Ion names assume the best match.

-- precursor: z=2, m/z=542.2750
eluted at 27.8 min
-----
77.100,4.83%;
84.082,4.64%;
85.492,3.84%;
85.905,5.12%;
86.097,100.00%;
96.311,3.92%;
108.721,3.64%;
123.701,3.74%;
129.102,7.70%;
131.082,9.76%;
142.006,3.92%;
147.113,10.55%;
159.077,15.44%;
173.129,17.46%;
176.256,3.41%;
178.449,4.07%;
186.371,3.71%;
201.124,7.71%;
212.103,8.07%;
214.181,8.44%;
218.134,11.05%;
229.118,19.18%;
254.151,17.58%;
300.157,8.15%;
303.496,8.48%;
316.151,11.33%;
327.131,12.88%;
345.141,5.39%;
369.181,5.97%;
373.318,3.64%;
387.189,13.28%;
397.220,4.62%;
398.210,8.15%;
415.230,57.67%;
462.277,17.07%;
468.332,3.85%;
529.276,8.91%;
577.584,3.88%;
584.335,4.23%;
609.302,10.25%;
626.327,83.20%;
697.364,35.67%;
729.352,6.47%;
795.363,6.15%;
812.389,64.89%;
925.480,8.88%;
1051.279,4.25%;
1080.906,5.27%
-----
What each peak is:
mz,ion
84.082,imm. K-NH3
86.097,imm. L/I
129.102,y1-H2O
131.082,a2
147.113,y1
159.077,b2
173.129,internal-SI-CO
201.124,internal-SI
212.103,internal-PN
229.118,internal-ID
254.151,b3-H2O
300.157,internal-IDA
316.151,internal-SID
369.181,b4-H2O
387.189,b4
397.220,y4-H2O
398.210,y4-NH3
415.230,y4
529.276,y5
609.302,y6-NH3
626.327,y6
697.364,y7
795.363,y8-NH3
812.389,y8
925.480,y9
Suggested sequence: ASIDAPNPNGK
Est. probability: 99%
Mods: none
Chemical formula: C45H74N14O17
Calculated monoisotopic mass: 1082.5356 Da
Explained intensity: 80%
Cleavages seen: 7 of 10
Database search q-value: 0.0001
Order taken from the database: A1-S2, P8-G10

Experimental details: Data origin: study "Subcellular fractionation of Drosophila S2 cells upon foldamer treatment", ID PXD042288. The sample was sourced from Drosophila melanogaster. Experimental condition: material: cultured cells; medium: Schneider's Drosophila medium; time: 48 h. The protease used was trypsin. Instrument used: Q Exactive HF. Fragmentation used: HCD.